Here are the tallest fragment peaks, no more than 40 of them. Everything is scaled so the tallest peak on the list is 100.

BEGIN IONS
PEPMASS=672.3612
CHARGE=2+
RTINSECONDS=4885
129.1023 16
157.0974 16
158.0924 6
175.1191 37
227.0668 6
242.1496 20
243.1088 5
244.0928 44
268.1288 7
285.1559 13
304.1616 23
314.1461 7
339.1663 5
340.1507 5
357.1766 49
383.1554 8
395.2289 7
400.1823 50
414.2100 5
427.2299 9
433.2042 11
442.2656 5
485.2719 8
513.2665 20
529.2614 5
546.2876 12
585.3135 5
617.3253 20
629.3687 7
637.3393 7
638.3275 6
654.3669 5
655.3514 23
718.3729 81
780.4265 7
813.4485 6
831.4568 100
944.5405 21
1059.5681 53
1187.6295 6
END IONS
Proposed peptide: (+43.01)-LQDIITALEER
Assignment confidence: confident, 99%
PTMs: carbamylation on the N-terminus | Molecular formula: C57H98N16O21 | Precursor mass error: -1.0 ppm | Intensity explained: 84% | Protein: Inositol 1,4,5-trisphosphate-gated calcium channel ITPR3 (ITPR3, Q14573) | Residues: 1595-1605 | Species: Homo sapiens | Residues whose order the peaks leave open: none
Matched peaks: 129.10 (a1), 157.10 (b1), 158.09 (y1-NH3), 175.12 (y1), 244.09 (int. QD), 268.13 (b2-NH3), 285.16 (b2), 304.16 (y2), 357.18 (int. QDI), 383.16 (b3-NH3), 400.18 (b3), 433.20 (y3), 485.27 (a4), 513.27 (b4), 529.26 (y4-NH3), 546.29 (y4), 585.31 (y10-H2O++), 617.33 (y5), 718.37 (y6), 780.43 (b7-H2O), 813.45 (y7-H2O), 831.46 (y7), 944.54 (y8), 1059.57 (y9), 1187.63 (y10)

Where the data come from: The origin of the sample is Homo sapiens. The enzyme used for digestion was trypsin. Fragmentation | HCD.